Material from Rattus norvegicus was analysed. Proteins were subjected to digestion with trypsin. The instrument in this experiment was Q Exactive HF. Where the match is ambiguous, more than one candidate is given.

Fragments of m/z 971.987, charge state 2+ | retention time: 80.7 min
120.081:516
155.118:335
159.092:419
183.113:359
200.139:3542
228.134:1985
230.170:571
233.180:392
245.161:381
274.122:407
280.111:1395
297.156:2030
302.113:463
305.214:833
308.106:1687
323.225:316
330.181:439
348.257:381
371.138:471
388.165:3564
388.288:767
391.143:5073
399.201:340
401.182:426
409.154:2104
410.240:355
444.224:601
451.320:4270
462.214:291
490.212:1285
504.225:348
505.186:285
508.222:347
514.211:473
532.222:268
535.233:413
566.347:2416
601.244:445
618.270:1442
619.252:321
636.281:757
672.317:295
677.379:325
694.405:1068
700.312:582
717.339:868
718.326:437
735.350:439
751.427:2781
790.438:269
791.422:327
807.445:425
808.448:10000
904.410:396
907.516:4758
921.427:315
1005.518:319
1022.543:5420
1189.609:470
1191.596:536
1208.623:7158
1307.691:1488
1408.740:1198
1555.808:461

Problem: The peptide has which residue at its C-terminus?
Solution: Lysine, K.

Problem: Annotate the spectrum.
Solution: y1 +K[TMTpro] = 451.320, y2 +D = 566.347, y3 +Q = 694.405, y4 +G = 751.427, y5 +G = 808.448, y6 +V = 907.516, y7 +D = 1022.543, y8 +W = 1208.623, y9 +V = 1307.691, y10 +T = 1408.740, y11 +F = 1555.808, b2 +NI = 228.134, b3 +C[Carbamidomethyl] = 388.165, b4 +F = 535.233, b5 +T = 636.281, b6 +V = 735.350, b7 +W = 921.427, y3-17 = 677.379, y5-18 = 790.438, y5-17 = 791.422, y7-17 = 1005.518, y8-17 = 1191.596, b3-17 = 371.138, b5-18 = 618.270, b5-17 = 619.252, b6-18 = 717.339, b6-17 = 718.326, b7-17 = 904.410, a2 = 200.139, int. IC[Carbamidomethyl] = 274.122, int. C[Carbamidomethyl]F-28 = 280.111, int. WD = 302.113, int. C[Carbamidomethyl]F = 308.106, int. C[Carbamidomethyl]FT-18 = 391.143, int. VWD = 401.182, int. C[Carbamidomethyl]FT = 409.154, int. C[Carbamidomethyl]FTV = 508.222, imm(F) = 120.081, imm(W) = 159.092, intact tag = 305.214

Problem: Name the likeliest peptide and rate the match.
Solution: NIC[Carbamidomethyl]FTVWDVGGQDK[TMTpro]
Probability correct: 99%

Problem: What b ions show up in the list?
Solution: b2, b3, b4, b5, b6 and b7.

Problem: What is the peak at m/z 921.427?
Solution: m/z 921.427: b7, the first 7 residues (NICFTVW), charge 1+.

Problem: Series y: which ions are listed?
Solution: y1, y2, y3, y4, y5, y6, y7, y8, y9, y10 and y11.

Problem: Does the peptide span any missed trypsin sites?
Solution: None.